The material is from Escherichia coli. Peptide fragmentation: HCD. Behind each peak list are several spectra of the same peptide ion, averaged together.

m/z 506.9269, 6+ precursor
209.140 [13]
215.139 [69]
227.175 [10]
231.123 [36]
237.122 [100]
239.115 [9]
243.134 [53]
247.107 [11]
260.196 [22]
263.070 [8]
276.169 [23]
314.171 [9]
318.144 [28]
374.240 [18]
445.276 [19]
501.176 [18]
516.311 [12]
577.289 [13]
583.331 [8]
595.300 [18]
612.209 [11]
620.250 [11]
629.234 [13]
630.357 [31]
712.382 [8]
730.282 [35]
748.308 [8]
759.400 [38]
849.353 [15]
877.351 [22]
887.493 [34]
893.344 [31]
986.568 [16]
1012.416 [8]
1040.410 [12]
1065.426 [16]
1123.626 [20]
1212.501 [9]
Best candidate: ATYTQTHM(ox)DFIIEAFKHVKENAANIK
Match confidence: 90%
Formula: C136H210N36O41S
Calculated mass: 3035.5175 Da
Bonds covered: 11 of 25
Assigned peaks:
759.400: y7
887.493: y8
630.357: y6
318.144: b3-H2O
260.196: y2
1123.626: y10
445.276: y4
374.240: y3
501.176: internal THM(ox)D
1065.426: b9
986.568: y9
516.311: y5
1212.501: b10
314.171: internal IEA